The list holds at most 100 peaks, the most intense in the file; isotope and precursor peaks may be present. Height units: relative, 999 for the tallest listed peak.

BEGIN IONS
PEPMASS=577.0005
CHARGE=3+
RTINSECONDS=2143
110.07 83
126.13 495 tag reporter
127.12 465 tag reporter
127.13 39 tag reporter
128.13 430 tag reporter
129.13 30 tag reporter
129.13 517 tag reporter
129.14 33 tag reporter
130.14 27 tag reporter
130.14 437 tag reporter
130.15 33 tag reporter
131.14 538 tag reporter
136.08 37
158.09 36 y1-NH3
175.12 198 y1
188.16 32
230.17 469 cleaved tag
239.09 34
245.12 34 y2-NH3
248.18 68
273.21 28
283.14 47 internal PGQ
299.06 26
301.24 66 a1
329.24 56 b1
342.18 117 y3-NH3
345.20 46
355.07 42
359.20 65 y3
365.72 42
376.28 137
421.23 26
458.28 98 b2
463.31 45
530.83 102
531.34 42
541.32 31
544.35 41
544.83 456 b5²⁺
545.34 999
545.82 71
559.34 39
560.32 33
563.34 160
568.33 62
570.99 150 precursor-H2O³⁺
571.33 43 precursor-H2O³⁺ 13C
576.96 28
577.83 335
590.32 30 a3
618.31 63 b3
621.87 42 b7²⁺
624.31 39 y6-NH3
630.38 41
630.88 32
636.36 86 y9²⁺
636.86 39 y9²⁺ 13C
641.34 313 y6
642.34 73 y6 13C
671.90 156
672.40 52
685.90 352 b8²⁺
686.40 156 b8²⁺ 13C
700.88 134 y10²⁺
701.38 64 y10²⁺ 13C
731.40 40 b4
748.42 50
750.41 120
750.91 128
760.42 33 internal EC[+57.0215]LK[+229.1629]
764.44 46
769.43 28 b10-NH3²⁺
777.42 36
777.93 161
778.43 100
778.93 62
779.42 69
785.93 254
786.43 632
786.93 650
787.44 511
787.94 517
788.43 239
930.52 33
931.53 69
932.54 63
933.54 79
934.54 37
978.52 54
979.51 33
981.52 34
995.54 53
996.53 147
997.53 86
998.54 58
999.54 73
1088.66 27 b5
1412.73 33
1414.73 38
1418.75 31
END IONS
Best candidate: [+229.1629]-VEC[+57.0215]LK[+229.1629]PGQPSR (very strong)
Elemental formula: C69[13C]8H131N19[15N]2O21S
Monoisotopic mass: 1727.9758 Da
Precursor error: +2.2 ppm
Share of listed intensity explained: 47%

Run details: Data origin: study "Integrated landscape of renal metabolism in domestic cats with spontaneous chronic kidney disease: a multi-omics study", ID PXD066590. The sample originates from Felis catus. Recorded for this sample: material: kidney cortex. Protease for the digest: trypsin. What were the spectra measured on? Orbitrap Fusion Lumos.